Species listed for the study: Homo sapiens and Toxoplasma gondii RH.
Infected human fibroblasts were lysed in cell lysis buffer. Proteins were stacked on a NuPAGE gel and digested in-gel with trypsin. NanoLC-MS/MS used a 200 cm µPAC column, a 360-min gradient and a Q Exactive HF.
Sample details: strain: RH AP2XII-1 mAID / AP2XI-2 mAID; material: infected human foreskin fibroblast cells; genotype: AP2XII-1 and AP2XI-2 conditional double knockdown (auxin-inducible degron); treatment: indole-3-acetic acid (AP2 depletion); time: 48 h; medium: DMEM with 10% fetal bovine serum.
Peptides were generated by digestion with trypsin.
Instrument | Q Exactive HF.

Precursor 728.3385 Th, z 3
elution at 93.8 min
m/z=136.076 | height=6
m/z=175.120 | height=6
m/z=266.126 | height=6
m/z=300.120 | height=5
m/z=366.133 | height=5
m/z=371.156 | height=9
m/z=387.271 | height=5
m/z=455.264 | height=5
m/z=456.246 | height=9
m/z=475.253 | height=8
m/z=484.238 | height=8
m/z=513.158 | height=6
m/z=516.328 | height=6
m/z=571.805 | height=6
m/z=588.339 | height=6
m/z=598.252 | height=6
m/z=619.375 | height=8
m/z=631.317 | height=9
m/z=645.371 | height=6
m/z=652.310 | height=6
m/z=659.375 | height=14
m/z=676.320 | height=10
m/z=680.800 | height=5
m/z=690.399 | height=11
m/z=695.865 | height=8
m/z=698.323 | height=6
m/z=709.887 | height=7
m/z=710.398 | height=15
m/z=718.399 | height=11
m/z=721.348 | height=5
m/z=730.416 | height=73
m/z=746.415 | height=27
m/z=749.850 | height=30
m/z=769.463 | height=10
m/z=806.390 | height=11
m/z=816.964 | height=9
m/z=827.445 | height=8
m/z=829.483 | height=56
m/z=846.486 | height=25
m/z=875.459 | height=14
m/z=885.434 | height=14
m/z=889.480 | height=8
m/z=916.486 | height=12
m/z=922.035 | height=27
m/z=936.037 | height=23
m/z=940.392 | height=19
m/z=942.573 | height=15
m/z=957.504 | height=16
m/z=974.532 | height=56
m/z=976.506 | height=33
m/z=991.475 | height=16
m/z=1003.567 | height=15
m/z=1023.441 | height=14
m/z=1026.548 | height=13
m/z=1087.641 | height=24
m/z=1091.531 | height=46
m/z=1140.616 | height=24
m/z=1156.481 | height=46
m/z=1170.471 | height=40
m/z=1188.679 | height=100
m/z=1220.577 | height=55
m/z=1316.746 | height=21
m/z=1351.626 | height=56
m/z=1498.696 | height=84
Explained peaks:
m/z 516.328: y4
m/z 645.371: y5
m/z 746.415: y6
m/z 875.459: y7
m/z 976.506: y8
m/z 1091.531: y9
m/z 1220.577: y10
m/z 1351.626: y11
m/z 676.320: y11^2
m/z 1498.696: y12
m/z 749.850: y12^2
m/z 806.390: y13^2
m/z 885.434: y15^2
m/z 991.475: y17^2
m/z 300.120: int. PDS
m/z 371.156: int. PDSA
m/z 631.317: int. PDSAIF
Call: SNPDSAIFMEDTETEVNRK, 99%
Modified residues: none | Elemental formula: C90H143N25O36S | Monoisotopic mass: 2181.9848 Da | Error: +4.0 ppm | Matched intensity: 34% | Bonds covered: 12 of 18 | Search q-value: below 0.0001 | Precursor neutral mass: 2181.994 Da